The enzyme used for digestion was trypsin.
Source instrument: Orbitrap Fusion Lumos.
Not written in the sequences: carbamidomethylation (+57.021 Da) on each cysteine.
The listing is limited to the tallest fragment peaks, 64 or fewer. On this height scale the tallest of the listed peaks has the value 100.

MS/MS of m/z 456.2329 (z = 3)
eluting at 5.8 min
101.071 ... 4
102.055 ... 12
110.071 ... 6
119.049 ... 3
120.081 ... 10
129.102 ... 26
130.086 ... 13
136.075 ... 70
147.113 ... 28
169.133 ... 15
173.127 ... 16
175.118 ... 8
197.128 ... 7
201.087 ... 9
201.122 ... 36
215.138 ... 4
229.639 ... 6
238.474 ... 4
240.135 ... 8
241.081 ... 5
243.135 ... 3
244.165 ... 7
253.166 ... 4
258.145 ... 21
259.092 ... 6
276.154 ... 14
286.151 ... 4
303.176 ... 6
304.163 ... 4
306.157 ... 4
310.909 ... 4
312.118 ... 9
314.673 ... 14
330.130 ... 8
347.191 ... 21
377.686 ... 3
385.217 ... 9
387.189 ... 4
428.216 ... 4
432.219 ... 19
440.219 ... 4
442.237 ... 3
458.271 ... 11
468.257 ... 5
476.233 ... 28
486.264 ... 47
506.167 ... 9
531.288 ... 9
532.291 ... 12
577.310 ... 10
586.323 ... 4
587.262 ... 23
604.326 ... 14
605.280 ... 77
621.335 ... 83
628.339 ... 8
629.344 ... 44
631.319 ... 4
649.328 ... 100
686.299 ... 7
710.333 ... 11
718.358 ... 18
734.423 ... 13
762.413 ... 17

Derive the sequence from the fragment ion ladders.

The precursor m/z of 456.2329 at charge 3+ translates to a neutral mass of 1365.677 Da.

y fragments, read from the C-terminus, starting with one water and one proton (19.018):
y1 147.113: +128.095 = K
y2 276.154: +129.041 = E
y3 347.191: +71.037 = A
y4 476.233: +129.042 = E
y5 605.280: +129.047 = E
y6 718.358: +113.078 = L/I
Gap between the last y ion and the whole peptide (MH+): 648.33 = an open gap

Stepping through the b ions from the N-terminus, beginning from a proton (1.007):
b? 385.217: +384.210 = an open gap
b? 486.264: +101.047 = T
b? 649.328: +163.064 = Y
b? 762.413: +113.085 = L/I

Together the steps give [gap 384.210]TYLEEAEK, with each open stretch written as its mass. Leu and Ile weigh the same, so both are written L.

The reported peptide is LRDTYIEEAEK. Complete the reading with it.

The gap of 384.210 is LRD, calculated 384.212.
Total: 1365.678 Da calculated, 1365.677 Da from the precursor.

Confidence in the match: 0.99
Annotation: y1 = 147.113, y2 = 276.154, y3 = 347.191, y4 = 476.233, y5 = 605.280, y6 = 718.358, b3 = 385.217, b4 = 486.264, b5 = 649.328, b6 = 762.413, y1-H2O = 129.102, y1-NH3 = 130.086, y2-H2O = 258.145, y5-H2O = 587.262, b2-NH3 = 253.166, b4-H2O = 468.257, b5-H2O = 631.319, a4 = 458.271, a5 = 621.335, int(EA) = 201.087, int(IE-CO) = 215.138, int(EE-H2O) = 241.081, int(IE) = 243.135, int(EE) = 259.092, int(EEA-H2O) = 312.118, int(EEA) = 330.130, immonium E = 102.055, immonium Y = 136.075